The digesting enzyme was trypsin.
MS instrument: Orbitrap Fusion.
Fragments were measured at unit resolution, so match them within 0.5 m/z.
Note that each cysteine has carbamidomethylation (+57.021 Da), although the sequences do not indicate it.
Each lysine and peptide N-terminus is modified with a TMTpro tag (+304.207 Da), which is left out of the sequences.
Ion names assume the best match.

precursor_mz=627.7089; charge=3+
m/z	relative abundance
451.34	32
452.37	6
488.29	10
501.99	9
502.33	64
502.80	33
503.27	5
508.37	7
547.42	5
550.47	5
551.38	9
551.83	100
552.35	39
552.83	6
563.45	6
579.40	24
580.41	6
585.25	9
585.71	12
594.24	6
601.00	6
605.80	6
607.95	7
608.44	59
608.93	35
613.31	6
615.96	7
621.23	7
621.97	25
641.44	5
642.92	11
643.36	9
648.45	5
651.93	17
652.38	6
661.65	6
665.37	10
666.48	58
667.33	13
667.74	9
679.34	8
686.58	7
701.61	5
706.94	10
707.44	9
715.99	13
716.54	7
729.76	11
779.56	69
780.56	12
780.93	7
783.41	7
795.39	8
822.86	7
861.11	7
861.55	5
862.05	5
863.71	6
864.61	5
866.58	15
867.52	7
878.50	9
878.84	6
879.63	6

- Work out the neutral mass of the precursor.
  The neutral mass is 1880.105 Da, from (m/z − 1.00728) × 3.

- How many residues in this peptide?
  Residues: 11.

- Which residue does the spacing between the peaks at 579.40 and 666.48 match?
  Observed difference: 87.08. Matching residue: serine (S). Residue mass: 87.03.

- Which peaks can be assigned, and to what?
  551.83 (b7(2+)) | 779.56 (y4) | 502.33 (b6(2+)) | 608.44 (b8(2+)) | 666.48 (y3) | 451.34 (y1) | 621.97 (precursor-18(3+)) | 579.40 (y2) | 651.93 (b9(2+)) | 866.58 (b5) | 667.33 (y3 isotope) | 715.99 (b10(2+)) | 780.56 (y4 isotope) | 642.92 (b9-18(2+)) | 706.94 (b10-18(2+)) | 878.50 (y5) | 795.39 (b4) | 508.37 (y6(2+)) | 867.52 (b5 isotope) | 580.41 (y2 isotope) | 452.37 (y1 isotope) | 648.45 (y3-18) | 547.42 (b2)

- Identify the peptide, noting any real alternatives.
  LEFTAHVLSQK - 0.99

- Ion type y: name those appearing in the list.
  y1, y2, y3, y4, y5 and y6.

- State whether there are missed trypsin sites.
  No site was missed.

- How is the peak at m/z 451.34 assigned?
  Ion: y1. m/z: 451.34. Corresponds to the last residue (K), charge 1+.

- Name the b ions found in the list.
  b2, b4, b5, b6, b7, b8, b9 and b10.